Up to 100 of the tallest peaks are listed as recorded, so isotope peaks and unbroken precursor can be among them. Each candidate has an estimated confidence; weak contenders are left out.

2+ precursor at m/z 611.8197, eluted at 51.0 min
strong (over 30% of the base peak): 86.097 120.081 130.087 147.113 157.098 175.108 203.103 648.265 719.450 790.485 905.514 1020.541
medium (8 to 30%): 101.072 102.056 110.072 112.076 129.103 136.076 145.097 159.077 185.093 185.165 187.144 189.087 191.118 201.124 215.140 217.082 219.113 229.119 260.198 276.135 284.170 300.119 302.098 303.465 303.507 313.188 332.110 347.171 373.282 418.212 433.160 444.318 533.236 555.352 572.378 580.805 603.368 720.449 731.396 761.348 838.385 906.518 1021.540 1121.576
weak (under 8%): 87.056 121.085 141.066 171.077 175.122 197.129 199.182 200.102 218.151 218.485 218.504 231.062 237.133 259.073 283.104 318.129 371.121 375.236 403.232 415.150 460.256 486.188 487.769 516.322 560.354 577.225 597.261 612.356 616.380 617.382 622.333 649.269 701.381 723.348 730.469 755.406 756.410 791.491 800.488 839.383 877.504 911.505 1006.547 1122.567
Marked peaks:
147.113 → y1 +K
260.198 → y2 +L
373.282 → y3 +I
444.318 → y4 +A
572.378 → y5 +Q
719.450 → y6 +F
790.485 → y7 +A
905.514 → y8 +D
1020.541 → y9 +D
1121.576 → y10 +T
203.103 → b2 +TT
318.129 → b3 +D
433.160 → b4 +D
129.103 → y1-H2O
130.087 → y1-NH3
555.352 → y5-NH3
185.093 → b2-H2O
300.119 → b3-H2O
415.150 → b4-H2O
486.188 → b5-H2O
175.108 → a2
189.087 → int TD-CO
191.118 → int AF-CO
200.102 → int QA
217.082 → int TD
219.113 → int AF
231.062 → int DD
276.135 → int FQ
302.098 → int DDA
313.188 → int QAI
332.110 → int TDD
347.171 → int AFQ
418.212 → int AFQA
460.256 → int FQAI
86.097 → imm L/I
101.072 → imm Q
120.081 → imm F
121.085 → imm F M+1
720.449 → y6 M+1
791.491 → y7 M+1
906.518 → y8 M+1
1021.540 → y9 M+1
Possible sequences: {"TTDDAFQAILK": "secure, 99%"}
Modified residues: none | Formula: C54H87N13O19 | Theoretical neutral mass: 1221.6241 Da | Mass error: +0.6 ppm | Matched intensity: 66% | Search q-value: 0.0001 | Species: Drosophila melanogaster | Neutral mass: 1221.625 Da | Order not fixed by the main ion series: none

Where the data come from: Organism of origin: Drosophila melanogaster. Sample details: material: cultured cells; medium: Schneider's Drosophila medium; time: 48 h. Protein cleavage by trypsin. Precursors were fragmented using HCD; instrument: Q Exactive HF.